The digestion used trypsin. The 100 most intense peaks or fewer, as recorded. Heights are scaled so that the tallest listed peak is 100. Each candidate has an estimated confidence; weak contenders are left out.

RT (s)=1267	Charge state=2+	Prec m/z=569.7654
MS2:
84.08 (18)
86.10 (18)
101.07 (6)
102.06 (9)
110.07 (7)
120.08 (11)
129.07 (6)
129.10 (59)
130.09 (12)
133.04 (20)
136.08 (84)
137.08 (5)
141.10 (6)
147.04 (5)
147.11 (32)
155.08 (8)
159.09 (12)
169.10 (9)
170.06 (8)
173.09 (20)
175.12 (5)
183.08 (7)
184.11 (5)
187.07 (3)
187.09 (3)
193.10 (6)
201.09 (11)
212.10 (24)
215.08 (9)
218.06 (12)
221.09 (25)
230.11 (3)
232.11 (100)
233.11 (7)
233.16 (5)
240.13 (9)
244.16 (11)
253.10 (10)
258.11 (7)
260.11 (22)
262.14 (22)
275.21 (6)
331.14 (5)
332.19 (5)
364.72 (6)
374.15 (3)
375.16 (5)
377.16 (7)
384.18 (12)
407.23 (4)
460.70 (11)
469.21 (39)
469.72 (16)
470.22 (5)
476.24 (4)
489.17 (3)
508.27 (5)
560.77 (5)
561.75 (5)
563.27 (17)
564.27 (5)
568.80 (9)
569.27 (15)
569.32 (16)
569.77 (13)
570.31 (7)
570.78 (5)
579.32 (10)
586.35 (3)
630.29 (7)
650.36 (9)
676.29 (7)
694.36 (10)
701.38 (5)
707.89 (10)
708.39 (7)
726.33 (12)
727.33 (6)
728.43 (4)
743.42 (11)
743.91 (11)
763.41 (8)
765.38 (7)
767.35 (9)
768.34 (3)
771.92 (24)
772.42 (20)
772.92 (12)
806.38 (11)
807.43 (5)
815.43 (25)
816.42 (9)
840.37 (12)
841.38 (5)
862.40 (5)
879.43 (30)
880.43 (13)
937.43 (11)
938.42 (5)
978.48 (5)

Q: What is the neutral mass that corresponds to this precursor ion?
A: With 1.00728 as the proton mass, (m/z − 1.00728) × 2 = 1137.516 Da.

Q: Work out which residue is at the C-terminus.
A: Lysine, K.

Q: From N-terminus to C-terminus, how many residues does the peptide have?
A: 10 residues long.

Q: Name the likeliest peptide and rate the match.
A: C[+57.0215]VNDAATM[+15.9949]IK
ID confidence: almost certain
Also possible: none in contention

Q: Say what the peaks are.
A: 147.11 y1 | 407.23 y3 | 508.27 y4 | 579.32 y5 | 650.36 y6 | 765.38 y7 | 879.43 y8 | 978.48 y9 | 260.11 b2 | 374.15 b3 | 489.17 b4 | 129.10 y1-H2O | 130.09 y1-NH3 | 815.43 y8-CH4SO | 862.40 y8-NH3 | 133.04 a1 | 232.11 a2 | 560.77 prec-H2O 2+ | 258.11 int. DAA | 84.08 K-NH3 immonium | 86.10 L/I immonium | 233.11 a2 isotope | 880.43 y8 isotope